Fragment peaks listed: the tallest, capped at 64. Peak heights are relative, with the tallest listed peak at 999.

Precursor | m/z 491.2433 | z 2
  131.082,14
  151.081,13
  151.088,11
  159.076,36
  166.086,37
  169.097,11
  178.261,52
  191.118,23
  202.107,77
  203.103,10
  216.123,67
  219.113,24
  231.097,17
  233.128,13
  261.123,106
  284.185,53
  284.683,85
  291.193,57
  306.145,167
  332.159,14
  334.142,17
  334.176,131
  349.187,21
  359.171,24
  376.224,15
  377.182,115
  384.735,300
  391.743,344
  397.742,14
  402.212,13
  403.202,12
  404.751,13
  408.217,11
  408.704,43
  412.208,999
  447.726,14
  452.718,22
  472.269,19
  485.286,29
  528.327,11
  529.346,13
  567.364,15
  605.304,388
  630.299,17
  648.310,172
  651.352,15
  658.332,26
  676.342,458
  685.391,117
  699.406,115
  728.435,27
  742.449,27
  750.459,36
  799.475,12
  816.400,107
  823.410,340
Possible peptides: {"SAFADRPAF": 0.99}
Monoisotopic mass: 980.4716 Da
Explained intensity: 65%
From protein: Cytochrome P450 1B1 (CYP1B1, Q16678)
Position in protein: 112-120
Taxon: Homo sapiens
Neutral mass: 980.472 Da
Labelled peaks:
* 412.208 = y7²⁺
* 676.342 = y6
* 605.304 = y5
* 823.410 = y7
* 648.310 = b6
* 306.145 = b3
* 334.176 = y3
* 377.182 = b4
* 816.400 = b8
* 408.704 = b8²⁺
* 166.086 = y1
* 159.076 = b2
* 658.332 = y6-H2O
* 219.113 = y2-H2O
* 359.171 = b4-H2O
* 349.187 = a4
* 472.269 = y4-H2O
* 334.142 = internal FAD
* 630.299 = b6-H2O
* 131.082 = a2
* 447.726 = y8²⁺
* 403.202 = y7-H2O²⁺
* 169.097 = internal PA

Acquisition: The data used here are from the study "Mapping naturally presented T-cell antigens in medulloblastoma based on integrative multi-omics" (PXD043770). The sample is from Homo sapiens. Sample conditions: material: brain tumor tissue; clinical group: medulloblastoma; extract: HLA class I immunoprecipitation (W6/32). A protease was not used on the sample before the peptides were measured. Spectra were acquired by CID fragmentation; the instrument was Orbitrap Fusion Lumos.